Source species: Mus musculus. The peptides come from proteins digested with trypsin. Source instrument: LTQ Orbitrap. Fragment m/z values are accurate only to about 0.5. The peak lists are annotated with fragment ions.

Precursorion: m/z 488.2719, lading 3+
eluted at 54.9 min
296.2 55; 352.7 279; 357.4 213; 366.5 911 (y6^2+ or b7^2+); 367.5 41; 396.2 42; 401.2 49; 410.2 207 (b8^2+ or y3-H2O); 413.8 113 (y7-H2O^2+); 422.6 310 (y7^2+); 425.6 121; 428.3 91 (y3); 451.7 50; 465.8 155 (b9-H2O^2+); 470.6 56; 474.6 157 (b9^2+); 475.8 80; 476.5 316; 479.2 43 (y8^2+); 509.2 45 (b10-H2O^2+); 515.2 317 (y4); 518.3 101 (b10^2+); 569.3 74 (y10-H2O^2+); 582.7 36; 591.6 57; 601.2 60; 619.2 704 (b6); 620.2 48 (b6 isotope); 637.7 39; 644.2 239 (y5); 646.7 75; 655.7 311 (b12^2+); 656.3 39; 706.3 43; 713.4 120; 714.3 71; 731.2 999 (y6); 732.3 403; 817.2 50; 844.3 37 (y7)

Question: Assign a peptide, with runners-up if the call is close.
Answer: GIHPTIISESFQK(+6.02) (prob. 0.99)

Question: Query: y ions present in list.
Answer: y3, y4, y5, y6, y7 and y8.

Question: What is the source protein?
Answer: T-complex protein 1 subunit delta (Cct4, P80315), residues 127 to 139.

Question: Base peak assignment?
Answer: Ion: y6. m/z: 731.2. Corresponds to the last 6 residues (SESFQK), charge 1+.

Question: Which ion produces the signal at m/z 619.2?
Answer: That's b6 at m/z 619.2, in other words the first 6 residues (GIHPTI), charge 1+.